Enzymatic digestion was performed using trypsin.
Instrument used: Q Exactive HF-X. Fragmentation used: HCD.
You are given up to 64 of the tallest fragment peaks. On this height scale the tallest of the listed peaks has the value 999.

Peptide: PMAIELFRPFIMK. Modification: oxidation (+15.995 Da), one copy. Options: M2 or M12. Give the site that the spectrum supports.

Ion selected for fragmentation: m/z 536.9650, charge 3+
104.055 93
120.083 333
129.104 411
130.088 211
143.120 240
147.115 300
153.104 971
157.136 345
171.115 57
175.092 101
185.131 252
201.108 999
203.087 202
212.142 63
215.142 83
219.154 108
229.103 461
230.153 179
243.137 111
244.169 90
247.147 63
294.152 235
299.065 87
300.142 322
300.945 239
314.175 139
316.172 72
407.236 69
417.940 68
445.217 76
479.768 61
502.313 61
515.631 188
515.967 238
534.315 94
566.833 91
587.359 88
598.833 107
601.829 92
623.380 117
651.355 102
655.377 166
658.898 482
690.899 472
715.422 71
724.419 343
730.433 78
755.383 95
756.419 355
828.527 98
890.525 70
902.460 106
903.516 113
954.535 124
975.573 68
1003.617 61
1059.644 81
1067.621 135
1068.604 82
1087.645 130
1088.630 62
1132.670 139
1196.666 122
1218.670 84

Modification site M12, peptide PMAIELFRPFIM[Oxidation]K. Agreement with b2 at 229.103, b3 at 300.142 and y11(2+) at 690.899 is found for M12 but not for M2.

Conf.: very strong, 99%
Annotation: 104.055 (M immonium), 120.083 (F immonium), 129.104 (y1-18), 130.088 (y1-17), 147.115 (y1), 157.136 (internal-AI-28), 175.092 (internal-MA-28), 185.131 (internal-AI), 201.108 (a2), 203.087 (internal-MA), 215.142 (internal-IE-28), 229.103 (b2), 230.153 (y2-64), 243.137 (internal-IE), 294.152 (y2), 300.142 (b3), 314.175 (internal-AIE), 316.172 (internal-MAI), 407.236 (y3), 445.217 (internal-MAIE), 479.768 (b8(2+)), 502.313 (y8-64(2+)), 515.631 (parent-64(3+)), 515.967 (parent-64(3+) isotope), 534.315 (y8(2+)), 566.833 (y9-64(2+)), 587.359 (y5-64), 598.833 (y9(2+)), 601.829 (b10(2+)), 623.380 (y10-64(2+)), 651.355 (y5), 655.377 (y10(2+)), 658.898 (y11-64(2+)), 690.899 (y11(2+)), 724.419 (y12-64(2+)), 756.419 (y12(2+)), 954.535 (y7), 1003.617 (y8-64), 1067.621 (y8), 1132.670 (y9-64), 1196.666 (y9)